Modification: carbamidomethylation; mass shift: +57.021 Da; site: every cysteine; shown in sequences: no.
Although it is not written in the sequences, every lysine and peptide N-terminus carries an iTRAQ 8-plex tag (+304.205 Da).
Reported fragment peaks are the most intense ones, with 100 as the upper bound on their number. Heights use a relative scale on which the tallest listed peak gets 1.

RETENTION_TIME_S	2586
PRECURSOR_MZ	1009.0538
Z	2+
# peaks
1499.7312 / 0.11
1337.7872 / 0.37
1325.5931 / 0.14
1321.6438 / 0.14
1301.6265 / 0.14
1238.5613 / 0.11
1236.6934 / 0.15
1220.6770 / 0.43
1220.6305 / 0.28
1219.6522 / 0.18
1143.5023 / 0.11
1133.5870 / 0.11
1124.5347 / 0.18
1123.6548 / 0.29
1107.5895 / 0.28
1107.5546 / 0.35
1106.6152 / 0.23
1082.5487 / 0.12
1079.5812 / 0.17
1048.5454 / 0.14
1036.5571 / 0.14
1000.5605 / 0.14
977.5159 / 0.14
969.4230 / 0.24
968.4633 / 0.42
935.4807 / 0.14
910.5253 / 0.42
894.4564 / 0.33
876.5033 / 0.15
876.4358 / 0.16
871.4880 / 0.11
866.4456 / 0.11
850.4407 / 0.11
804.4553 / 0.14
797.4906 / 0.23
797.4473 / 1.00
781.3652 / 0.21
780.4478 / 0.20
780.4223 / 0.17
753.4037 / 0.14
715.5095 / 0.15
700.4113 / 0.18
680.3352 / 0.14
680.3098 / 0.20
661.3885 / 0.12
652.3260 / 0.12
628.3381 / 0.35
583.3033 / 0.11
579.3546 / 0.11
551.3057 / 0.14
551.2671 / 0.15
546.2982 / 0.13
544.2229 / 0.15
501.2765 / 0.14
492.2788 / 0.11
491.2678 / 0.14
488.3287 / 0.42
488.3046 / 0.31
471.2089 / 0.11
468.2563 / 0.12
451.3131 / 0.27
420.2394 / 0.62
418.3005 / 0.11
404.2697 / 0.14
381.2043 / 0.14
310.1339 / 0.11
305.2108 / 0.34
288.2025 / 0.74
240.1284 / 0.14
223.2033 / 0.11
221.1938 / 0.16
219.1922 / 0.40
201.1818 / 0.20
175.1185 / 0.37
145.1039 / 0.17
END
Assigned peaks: y1+ (175.12); y4+ (488.33); y6+ (700.41); y7+ (797.45); y8+ (910.53); y10+ (1123.65); y12+ (1337.79); b1+ (420.24); b3+ (680.34); b4+ (781.37); b5+ (894.46); b7+ (1107.55); b8+ (1220.63); y7-NH3+ (780.42); y10-NH3+ (1106.62); b5-H2O+ (876.44); a3+ (652.33); cleaved tag (305.21)
Likeliest peptide: DMETLNVLPPDVLTR 99%
Elemental formula: C81[13C]7H149N22[15N]O28S | Theoretical neutral mass: 2016.0868 Da | Precursor error: +3.1 ppm | Bonds covered: 9 of 14 | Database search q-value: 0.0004 | From protein: Cysteine--tRNA ligase, cytoplasmic (CARS1, A0ABI7W6C8) | Precursor neutral mass: 2016.093 Da

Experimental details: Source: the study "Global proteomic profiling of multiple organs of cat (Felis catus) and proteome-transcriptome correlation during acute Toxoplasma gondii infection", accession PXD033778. The sample is from Felis catus. The sample: time: 7 days post-infection. Digestion enzyme: trypsin. Which instrument? TripleTOF 5600.